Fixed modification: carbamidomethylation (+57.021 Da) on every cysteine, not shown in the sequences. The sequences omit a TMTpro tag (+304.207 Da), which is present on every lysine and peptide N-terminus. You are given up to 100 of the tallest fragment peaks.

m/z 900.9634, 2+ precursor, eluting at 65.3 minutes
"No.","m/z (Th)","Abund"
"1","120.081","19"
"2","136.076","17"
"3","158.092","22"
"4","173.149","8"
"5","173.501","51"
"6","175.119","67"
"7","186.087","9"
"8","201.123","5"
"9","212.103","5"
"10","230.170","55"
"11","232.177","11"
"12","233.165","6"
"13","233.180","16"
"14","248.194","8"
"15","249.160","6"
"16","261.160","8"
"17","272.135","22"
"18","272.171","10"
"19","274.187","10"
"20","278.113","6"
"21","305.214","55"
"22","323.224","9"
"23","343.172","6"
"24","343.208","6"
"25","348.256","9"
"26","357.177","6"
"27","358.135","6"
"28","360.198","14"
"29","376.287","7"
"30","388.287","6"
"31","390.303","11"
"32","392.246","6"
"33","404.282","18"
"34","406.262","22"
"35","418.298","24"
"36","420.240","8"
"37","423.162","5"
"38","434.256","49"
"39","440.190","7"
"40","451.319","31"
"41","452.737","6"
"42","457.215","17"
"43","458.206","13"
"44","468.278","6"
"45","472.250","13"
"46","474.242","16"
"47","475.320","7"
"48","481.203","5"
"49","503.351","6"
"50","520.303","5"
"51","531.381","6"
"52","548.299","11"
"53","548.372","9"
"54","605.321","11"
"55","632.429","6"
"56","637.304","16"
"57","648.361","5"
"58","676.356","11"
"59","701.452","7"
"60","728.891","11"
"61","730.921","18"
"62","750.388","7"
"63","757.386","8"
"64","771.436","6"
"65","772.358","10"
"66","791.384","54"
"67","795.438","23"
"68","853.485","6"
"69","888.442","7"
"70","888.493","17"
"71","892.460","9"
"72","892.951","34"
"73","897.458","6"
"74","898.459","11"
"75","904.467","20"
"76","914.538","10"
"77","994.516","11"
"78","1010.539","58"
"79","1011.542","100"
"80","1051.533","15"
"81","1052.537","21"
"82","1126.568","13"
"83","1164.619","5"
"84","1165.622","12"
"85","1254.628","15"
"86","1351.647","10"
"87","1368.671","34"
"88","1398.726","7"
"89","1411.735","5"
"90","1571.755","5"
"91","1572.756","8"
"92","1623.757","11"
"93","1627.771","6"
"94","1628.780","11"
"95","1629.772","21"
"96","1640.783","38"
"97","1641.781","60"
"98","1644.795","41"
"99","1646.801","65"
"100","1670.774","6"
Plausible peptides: {"ENGADIFLYNANR": 0.99}
Modifications: only the fixed ones | Mass error: -0.3 ppm | Intensity explained: 34% | Backbone bonds with an ion: 11 of 12 | Protein's organism: Rattus norvegicus
Annotation:
175.119  y1 +R
360.198  y3 +AN
474.242  y4 +N
637.304  y5 +Y
750.388  y6 +L
897.458  y7 +F
1010.539  y8 +I
434.256  b1 +E
548.299  b2 +N
605.321  b3 +G
676.356  b4 +A
791.384  b5 +D
904.467  b6 +I
1051.533  b7 +F
1164.619  b8 +L
158.092  y1-NH3
272.135  y2-NH3
343.172  y3-NH3
457.215  y4-NH3
406.262  a1
520.303  a2
648.361  a4
357.177  internal GADI
358.135  internal NGAD
120.081  imm. F
136.076  imm. Y
305.214  intact tag

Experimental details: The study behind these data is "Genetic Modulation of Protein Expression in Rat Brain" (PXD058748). The sample is from Rattus norvegicus. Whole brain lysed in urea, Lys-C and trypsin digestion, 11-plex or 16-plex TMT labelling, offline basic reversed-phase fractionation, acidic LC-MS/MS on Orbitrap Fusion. Sample conditions: material: whole brain. Proteins were cut into peptides with trypsin. MS instrument: Orbitrap Fusion | fragmentation: HCD.